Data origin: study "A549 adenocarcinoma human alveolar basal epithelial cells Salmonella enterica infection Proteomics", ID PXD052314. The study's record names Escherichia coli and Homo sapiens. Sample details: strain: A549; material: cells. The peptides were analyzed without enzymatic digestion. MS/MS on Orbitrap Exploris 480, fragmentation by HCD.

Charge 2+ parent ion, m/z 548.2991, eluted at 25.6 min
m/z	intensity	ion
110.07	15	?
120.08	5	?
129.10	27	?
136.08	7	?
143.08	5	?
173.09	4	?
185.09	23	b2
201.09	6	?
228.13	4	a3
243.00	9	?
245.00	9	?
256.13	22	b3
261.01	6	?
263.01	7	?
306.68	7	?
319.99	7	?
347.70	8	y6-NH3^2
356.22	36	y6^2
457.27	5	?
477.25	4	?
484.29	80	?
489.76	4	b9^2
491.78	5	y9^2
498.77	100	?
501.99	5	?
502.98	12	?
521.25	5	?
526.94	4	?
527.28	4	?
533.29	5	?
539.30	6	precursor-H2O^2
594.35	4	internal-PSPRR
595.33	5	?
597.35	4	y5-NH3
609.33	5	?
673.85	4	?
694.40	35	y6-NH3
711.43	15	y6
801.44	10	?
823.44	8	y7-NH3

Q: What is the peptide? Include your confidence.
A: [Acetyl]-AAAEPSPRRV, probability 99%

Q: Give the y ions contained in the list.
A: y6 and y9.

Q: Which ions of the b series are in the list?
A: b2, b3 and b9.

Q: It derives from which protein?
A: Pyrroline-5-carboxylate reductase 3 (PYCR3, Q53H96, Homo sapiens), residues 2 to 11.

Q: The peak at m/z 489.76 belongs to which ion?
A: Peak m/z 489.76 -> b9^2: the first 9 residues (AAAEPSPRR), charge 2+.